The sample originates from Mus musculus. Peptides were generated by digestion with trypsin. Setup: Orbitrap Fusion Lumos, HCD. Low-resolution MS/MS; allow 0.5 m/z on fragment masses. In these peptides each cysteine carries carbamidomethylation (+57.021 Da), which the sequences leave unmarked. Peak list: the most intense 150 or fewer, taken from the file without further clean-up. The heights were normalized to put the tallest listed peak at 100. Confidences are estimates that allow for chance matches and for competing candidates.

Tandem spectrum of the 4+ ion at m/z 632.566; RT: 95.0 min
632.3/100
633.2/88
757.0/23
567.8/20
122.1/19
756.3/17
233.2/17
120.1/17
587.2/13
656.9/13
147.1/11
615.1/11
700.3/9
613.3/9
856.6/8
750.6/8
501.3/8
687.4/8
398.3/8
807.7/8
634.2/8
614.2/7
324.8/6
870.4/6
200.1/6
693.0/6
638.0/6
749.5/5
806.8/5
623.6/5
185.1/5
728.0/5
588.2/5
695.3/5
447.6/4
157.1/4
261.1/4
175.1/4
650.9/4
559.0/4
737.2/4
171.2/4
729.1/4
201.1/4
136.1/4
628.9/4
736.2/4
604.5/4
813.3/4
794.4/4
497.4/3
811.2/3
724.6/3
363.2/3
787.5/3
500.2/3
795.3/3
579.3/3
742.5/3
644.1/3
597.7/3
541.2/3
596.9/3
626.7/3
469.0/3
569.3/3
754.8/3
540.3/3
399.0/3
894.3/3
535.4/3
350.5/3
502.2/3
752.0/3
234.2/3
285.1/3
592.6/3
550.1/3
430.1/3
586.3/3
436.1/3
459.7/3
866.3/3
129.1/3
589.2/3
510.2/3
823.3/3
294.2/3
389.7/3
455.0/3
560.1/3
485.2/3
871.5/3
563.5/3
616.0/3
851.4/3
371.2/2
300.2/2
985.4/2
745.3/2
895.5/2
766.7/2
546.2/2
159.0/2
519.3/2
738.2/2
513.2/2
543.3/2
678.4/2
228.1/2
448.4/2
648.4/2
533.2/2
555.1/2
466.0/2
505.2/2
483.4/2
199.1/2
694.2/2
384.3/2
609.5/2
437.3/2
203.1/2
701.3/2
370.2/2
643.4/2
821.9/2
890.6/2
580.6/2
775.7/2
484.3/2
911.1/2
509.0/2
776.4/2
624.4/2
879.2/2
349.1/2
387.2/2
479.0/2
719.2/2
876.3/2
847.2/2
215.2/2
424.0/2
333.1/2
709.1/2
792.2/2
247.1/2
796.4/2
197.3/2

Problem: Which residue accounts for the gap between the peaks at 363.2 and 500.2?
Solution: Subtraction gives 137.0, which matches the residue mass of histidine (H) (137.1).

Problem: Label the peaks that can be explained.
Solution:
175.1 → y1 +R
363.2 → y3 +ST
500.2 → y4 +H
587.2 → y5 +S
700.3 → y6 +I
813.3 → y7 +L
870.4 → y8 +G
501.3 → y9 2+ +M
609.5 → y11 2+ +TD
638.0 → y12 2+ +G
687.4 → y13 2+ +V
656.9 → y18 3+
756.3 → y21 3+ +PSD
261.1 → b2 +FL
233.2 → a2
120.1 → immonium F
588.2 → y5 M+1
701.3 → y6 M+1
871.5 → y8 M+1

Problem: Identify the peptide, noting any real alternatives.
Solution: FLPSDPNHFVVGTDMGLISHSTR, probability 0.99